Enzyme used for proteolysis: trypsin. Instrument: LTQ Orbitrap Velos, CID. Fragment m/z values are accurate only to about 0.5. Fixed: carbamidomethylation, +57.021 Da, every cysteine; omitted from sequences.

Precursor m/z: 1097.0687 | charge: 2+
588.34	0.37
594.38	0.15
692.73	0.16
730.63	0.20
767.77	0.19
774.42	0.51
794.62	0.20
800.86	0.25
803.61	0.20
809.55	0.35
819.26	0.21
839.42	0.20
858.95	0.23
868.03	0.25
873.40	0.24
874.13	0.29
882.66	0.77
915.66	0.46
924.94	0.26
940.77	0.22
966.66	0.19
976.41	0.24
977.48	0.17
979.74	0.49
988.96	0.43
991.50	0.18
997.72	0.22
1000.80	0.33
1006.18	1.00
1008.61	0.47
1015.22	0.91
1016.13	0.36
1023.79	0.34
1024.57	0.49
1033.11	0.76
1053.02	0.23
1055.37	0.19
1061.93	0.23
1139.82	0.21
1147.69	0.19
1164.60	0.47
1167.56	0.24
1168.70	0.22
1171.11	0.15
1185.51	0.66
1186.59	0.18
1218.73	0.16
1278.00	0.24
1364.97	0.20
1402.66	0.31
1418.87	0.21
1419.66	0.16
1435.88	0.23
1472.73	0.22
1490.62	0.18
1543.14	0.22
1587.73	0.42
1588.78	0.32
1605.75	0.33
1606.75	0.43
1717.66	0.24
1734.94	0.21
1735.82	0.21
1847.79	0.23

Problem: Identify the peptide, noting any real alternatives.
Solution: ENADSLQASLRPHADELKAK, 99%

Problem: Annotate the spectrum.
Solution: y16++ = 882.66; b11 = 1185.51; y7 = 774.42; y10 = 1164.60; y9 = 1008.61; b15-H2O = 1587.73; y5 = 588.34; b15 = 1605.75; b15-H2O 13C = 1588.78; b13-NH3 = 1402.66; b16++ = 868.03; b11-H2O = 1167.56; b16-NH3 = 1717.66; b17 = 1847.79; y13 = 1435.88; b11-H2O 13C = 1168.70; b14-H2O = 1472.73; b15++ = 803.61; y15++ = 839.42; y18-H2O++ = 966.66; y10-NH3 = 1147.69; b11 13C = 1186.59; b14 = 1490.62; y9-NH3 = 991.50

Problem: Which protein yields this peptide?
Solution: Apolipoprotein A-IV (APOA4, P06727), residues 170 to 189.

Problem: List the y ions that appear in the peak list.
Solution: y5, y7, y9, y10, y13, y15 and y16.